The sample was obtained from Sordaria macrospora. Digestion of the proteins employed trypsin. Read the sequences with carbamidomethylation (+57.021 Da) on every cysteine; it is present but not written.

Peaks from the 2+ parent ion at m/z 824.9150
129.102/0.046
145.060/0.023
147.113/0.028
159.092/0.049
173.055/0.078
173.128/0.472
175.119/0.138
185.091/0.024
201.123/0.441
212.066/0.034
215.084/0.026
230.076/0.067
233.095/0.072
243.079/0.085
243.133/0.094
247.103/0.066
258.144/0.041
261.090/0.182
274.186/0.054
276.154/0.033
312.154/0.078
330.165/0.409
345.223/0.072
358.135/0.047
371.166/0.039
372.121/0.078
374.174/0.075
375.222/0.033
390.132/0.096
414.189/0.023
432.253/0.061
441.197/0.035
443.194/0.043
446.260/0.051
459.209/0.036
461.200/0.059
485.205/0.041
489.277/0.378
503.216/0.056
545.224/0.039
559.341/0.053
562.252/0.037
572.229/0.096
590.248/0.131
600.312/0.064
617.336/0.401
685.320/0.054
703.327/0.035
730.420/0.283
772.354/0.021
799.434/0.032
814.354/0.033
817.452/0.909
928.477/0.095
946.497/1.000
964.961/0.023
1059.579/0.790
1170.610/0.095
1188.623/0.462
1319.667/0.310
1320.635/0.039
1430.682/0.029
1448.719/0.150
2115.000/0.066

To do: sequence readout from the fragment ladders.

Precursor record: m/z 824.9150 | charge 2+ | neutral mass 1647.815 Da.

y series, C-terminal end first, starting from the mass of water plus a proton (19.018):
y1 175.119: +156.101 = R
y2 274.186: +99.067 = V
y3 345.223: +71.037 = A
y4 432.253: +87.030 = S
y5 489.277: +57.024 = G
y6 617.336: +128.059 = Q
y7 730.420: +113.084 = L/I
y8 817.452: +87.032 = S
y9 946.497: +129.045 = E
y10 1059.579: +113.082 = L/I
y11 1188.623: +129.044 = E
y12 1319.667: +131.044 = M
y13 1448.719: +129.052 = E
From the end of the y ladder to the whole peptide (MH+): 200.10 = a gap (could be L/I + S, or T + V, in either order)

b-ion ladder, read starting at the N-terminus, from a single proton (1.007):
b2 201.123: +200.116 = a gap (could be L/I + S, or T + V, in either order)
b3 330.165: +129.042 = E
b4 461.200: +131.035 = M
b5 590.248: +129.048 = E
b6 703.327: +113.079 = L/I

Putting the steps together: [200.116]EMELESLQGSAVR. This is not a full sequence. Mass does not tell L from I, so L stands for either.

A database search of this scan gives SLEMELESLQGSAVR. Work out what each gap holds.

200.116 = SL (calculated 200.116)
The peptide's calculated mass is 1647.814 Da.

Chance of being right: 0.99
Identified fragments: y1 at 175.119 | y2 at 274.186 | y3 at 345.223 | y4 at 432.253 | y5 at 489.277 | y6 at 617.336 | y7 at 730.420 | y8 at 817.452 | y9 at 946.497 | y10 at 1059.579 | y11 at 1188.623 | y12 at 1319.667 | y13 at 1448.719 | b2 at 201.123 | b3 at 330.165 | b4 at 461.200 | b5 at 590.248 | b6 at 703.327 | y6-NH3 at 600.312 | y8-H2O at 799.434 | y9-H2O at 928.477 | y11-H2O at 1170.610 | y13-H2O at 1430.682 | b3-H2O at 312.154 | b4-H2O at 443.194 | b6-H2O at 685.320 | b7-H2O at 814.354 | a2 at 173.128 | a5 at 562.252 | int. GS at 145.060 | int. EM-CO at 233.095 | int. EM-H2O at 243.079 | int. LE at 243.133 | int. SAV at 258.144 | int. EM at 261.090 | int. EME-H2O at 372.121 | int. LEM at 374.174 | int. EME at 390.132 | int. ELES at 459.209 | int. LEME at 503.216
Probably mixed in: DGGQWSDCPHGSSVNDLVLAVEK (3+), giving y1 at 147.113 | b2 at 173.055 | b3 at 230.076 | y2 at 276.154 | b4 at 358.135 | y3 at 375.222 | y4 at 446.260 | y5 at 559.341